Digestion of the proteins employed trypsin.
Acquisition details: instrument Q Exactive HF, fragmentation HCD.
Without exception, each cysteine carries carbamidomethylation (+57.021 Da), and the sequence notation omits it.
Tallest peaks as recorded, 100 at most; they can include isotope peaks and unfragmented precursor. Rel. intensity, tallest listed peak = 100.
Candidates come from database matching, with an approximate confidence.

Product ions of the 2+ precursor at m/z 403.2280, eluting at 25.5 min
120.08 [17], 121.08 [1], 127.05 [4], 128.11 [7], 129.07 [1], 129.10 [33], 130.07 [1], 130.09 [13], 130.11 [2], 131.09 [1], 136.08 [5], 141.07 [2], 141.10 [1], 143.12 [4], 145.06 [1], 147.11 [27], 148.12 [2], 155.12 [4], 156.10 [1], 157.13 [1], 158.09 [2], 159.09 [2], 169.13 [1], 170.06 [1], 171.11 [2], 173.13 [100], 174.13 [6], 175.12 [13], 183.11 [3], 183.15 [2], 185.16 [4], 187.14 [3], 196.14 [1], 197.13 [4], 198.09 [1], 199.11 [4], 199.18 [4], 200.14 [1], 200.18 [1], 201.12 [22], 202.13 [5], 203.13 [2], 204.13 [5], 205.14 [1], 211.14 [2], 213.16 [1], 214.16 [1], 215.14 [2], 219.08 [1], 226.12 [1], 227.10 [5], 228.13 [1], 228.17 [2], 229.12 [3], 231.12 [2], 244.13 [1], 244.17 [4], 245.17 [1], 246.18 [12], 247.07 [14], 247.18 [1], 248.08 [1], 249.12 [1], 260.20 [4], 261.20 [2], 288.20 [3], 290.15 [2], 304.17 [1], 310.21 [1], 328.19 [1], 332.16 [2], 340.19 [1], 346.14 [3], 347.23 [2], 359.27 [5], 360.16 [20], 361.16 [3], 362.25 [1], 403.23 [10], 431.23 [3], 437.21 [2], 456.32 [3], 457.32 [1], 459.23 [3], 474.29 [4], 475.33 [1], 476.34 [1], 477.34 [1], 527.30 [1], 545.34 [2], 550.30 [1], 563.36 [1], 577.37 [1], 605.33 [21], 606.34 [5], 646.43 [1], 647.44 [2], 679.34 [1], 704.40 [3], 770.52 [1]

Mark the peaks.
- y1-H2O, 129.10
- y1-NH3, 130.09
- y1-H2O iso1, 130.11
- y1-NH3 iso1, 131.09
- y1, 147.11
- y1 iso1, 148.12
- a2, 173.13
- a2 iso1, 174.13
- b2-H2O, 183.11
- int LV-CO, 185.16
- b2, 201.12
- b2 iso1, 202.13
- int LV, 213.16
- int MD-CO, 219.08
- y2-H2O, 228.17
- int DL, 229.12
- int VM, 231.12
- y2, 246.18
- int MD, 247.07
- y2 iso1, 247.18
- int MD iso1, 248.08
- a3, 304.17
- int DLV, 328.19
- b3, 332.16
- int VMD, 346.14
- y3, 359.27
- int MDL, 360.16
- int MDL iso1, 361.16
- prec^2+, 403.23
- int VMDL, 459.23
- y4, 474.29
- y5, 605.33
- y5 iso1, 606.34
- y6, 704.40

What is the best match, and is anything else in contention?
TVMDLVK
Posterior probability: 99%

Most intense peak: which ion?
That peak, m/z 173.13, is a2: the first 2 residues (TV), charge 1+, minus CO.